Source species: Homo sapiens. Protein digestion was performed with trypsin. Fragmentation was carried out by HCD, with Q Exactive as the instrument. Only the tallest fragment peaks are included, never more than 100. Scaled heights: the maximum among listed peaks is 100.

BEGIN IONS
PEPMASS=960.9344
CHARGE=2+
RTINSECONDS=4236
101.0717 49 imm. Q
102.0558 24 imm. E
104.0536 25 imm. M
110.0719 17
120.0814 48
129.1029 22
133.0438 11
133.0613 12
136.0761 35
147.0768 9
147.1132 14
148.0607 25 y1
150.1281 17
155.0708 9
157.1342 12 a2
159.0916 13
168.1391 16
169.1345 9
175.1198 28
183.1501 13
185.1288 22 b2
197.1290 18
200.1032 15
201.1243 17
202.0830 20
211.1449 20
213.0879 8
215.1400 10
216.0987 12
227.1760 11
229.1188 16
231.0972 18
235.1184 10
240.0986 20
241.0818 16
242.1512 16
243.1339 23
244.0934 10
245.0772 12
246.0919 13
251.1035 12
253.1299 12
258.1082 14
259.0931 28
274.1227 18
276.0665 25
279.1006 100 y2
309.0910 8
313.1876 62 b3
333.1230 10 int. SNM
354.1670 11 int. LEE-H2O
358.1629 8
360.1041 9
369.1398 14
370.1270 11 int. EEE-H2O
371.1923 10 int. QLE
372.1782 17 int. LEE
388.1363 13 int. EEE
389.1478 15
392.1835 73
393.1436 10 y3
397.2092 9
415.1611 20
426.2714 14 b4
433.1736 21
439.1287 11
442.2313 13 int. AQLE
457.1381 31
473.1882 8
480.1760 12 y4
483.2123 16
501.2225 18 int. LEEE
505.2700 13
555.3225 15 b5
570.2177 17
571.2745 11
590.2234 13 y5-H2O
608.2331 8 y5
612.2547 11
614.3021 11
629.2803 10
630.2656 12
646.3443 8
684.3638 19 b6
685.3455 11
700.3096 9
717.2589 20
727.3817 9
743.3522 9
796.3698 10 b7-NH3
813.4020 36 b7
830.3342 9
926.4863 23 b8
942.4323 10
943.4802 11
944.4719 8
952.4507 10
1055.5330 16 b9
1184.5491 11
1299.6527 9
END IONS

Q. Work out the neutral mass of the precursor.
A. Result 1919.854 Da; calc: (m/z − 1.00728) × 2.

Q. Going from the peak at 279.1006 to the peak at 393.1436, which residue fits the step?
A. Observed 114.0430, residue mass 114.0429, matched to asparagine (N).

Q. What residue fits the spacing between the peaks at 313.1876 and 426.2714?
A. The residue mass of leucine or isoleucine (L/I) is 113.0841, which matches the gap of 113.0838.

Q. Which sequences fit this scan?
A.
* IAQLEEELEEEQSNME - confident, 99%

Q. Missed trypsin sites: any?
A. It has none.